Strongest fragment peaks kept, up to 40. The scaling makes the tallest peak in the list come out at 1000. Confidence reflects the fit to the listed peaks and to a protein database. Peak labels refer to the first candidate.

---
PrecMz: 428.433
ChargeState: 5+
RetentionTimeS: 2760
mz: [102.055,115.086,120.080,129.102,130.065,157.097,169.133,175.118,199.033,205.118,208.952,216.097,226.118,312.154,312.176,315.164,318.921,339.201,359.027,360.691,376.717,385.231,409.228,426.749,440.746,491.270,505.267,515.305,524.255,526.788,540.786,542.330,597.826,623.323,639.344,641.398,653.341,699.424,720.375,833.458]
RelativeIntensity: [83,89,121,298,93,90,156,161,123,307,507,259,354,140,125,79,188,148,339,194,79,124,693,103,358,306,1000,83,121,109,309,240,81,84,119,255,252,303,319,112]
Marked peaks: 175.118: y1; 312.176: y2; 409.228: y3; 205.118: y3^2; 524.255: y4; 623.323: y5; 720.375: y6; 360.691: y6^2; 833.458: y7; 376.717: b6^2; 440.746: b7^2; 505.267: b8^2; 540.786: b9^2; 653.341: b11^2; 226.118: int(PQ); 312.154: int(PVD); 339.201: int(PQL); 102.055: Imm-E
Peptide candidates:
1) RRGPVWQEAPQLPVDPHR (prob. 99%)
Modifications: none | Calculated mass: 2137.1293 Da | Share of listed intensity explained: 54% | Bond coverage: 11 of 17 | Species: Homo sapiens | Measured neutral mass: 2137.129 Da

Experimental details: Species of origin: Homo sapiens. Recorded for this sample: strain: HEK293; material: cells; method: SILAC labelling; fraction: 10. For digestion, trypsin was used. Frag. method: HCD.